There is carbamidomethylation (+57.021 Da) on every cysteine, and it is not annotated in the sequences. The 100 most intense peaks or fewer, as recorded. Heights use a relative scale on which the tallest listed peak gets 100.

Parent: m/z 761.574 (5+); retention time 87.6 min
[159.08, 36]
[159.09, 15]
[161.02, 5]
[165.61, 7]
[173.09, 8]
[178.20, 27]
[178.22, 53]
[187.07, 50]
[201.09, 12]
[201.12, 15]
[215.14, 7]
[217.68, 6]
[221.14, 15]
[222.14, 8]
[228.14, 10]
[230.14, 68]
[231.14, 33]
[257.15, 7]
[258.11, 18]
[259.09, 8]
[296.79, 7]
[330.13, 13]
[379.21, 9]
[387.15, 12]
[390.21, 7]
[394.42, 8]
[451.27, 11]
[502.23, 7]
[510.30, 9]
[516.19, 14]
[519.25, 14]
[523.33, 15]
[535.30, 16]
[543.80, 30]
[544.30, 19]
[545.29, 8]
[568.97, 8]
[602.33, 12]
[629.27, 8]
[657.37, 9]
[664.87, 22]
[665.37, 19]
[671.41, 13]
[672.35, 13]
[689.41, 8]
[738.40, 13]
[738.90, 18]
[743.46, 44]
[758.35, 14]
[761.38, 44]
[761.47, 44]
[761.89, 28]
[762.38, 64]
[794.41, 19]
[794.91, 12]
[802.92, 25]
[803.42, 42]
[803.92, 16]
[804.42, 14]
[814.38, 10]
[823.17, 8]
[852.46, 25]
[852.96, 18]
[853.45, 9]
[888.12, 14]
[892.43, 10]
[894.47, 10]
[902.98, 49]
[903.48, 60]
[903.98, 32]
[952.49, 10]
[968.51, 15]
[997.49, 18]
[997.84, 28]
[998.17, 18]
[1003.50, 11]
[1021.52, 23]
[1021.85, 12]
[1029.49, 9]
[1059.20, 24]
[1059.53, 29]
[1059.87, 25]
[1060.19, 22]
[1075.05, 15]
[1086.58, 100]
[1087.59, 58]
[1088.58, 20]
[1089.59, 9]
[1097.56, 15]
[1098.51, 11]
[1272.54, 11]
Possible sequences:
1) DAAEELNASSRPQTWDEVTVEFK(gg)PGLFHGVGFR (secure)
Monoisotopic mass: 3802.8340 Da | Explained intensity: 55% | Backbone bonds with an ion: 16 of 32 | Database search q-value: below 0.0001 | From protein: G-protein coupled receptor-associated sorting protein 2 (GPRASP2, Q96D09) | Protein's organism: Homo sapiens | Observed mass: 3802.834 Da
Peaks accounted for: 379.21 -> y3, 535.30 -> y5, 672.35 -> y6, 1086.58 -> y10, 543.80 -> y10++, 664.87 -> y11++, 738.40 -> y12++, 802.92 -> y13++, 852.46 -> y14++, 902.98 -> y15++, 602.33 -> y15+++, 968.51 -> y24+++, 997.49 -> y25+++, 1059.20 -> y27+++, 187.07 -> b2, 258.11 -> b3, 387.15 -> b4, 516.19 -> b5, 629.27 -> b6, 794.41 -> y13-NH3++, 894.47 -> y15-NH3++, 159.08 -> a2, 173.09 -> int(AE-CO), 201.09 -> int(AE), 201.12 -> int(VT), 228.14 -> int(LN), 259.09 -> int(EE), 330.13 -> int(AEE), 510.30 -> int(K(gg)PGL), 159.09 -> immonium W, 544.30 -> y10++ M+1, 665.37 -> y11++ M+1, 738.90 -> y12++ M+1, 794.91 -> y13-NH3++ M+1, 803.42 -> y13++ M+1, 803.92 -> y13++ M+2, 804.42 -> y13++ M+3, 852.96 -> y14++ M+1, 903.48 -> y15++ M+1, 903.98 -> y15++ M+2, 997.84 -> y25+++ M+1, 998.17 -> y25+++ M+2, 1087.59 -> y10 M+1, 1088.58 -> y10 M+2, 1089.59 -> y10 M+3

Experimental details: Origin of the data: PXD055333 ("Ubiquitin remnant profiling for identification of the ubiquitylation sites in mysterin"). The specimen is from Homo sapiens. Conditions of this sample: strain: HEK293T; material: cells; genotype: mysterin RING finger mutant (H4014N) overexpression; extract: K-ε-GG ubiquitin remnant peptide enrichment. Protein digestion was performed with trypsin. Tandem mass spectra were obtained on Orbitrap Fusion Lumos by means of HCD fragmentation.